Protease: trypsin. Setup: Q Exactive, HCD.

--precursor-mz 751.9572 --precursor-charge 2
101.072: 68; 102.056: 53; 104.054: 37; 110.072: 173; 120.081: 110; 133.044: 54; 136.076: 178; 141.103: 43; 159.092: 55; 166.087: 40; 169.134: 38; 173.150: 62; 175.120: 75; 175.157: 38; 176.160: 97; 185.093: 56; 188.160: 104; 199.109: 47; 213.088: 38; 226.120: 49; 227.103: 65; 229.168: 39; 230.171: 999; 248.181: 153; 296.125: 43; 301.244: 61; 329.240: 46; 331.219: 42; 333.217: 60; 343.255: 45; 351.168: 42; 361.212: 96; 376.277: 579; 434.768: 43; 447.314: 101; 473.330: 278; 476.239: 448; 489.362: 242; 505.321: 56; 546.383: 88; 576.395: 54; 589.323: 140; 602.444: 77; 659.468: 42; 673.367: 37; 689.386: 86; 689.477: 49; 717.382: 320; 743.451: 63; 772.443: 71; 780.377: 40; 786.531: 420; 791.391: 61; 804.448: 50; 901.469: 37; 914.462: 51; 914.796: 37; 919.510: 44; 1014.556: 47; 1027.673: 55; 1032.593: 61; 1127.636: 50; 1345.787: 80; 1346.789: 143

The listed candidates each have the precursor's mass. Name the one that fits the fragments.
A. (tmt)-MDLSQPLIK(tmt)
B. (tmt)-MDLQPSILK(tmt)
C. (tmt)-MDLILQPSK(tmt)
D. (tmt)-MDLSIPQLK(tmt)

It's B: (tmt)-MDLQPSILK(tmt).

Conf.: 0.99
Annotation:
101.072	imm. Q
104.054	imm. M
230.171	intact tag
333.217	a1
361.212	b1
376.277	y1
476.239	b2
489.362	y2
589.323	b3
602.444	y3
689.386	a4
689.477	y4
717.382	b4
786.531	y5
901.469	b6
1014.556	b7
1027.673	y7
1127.636	b8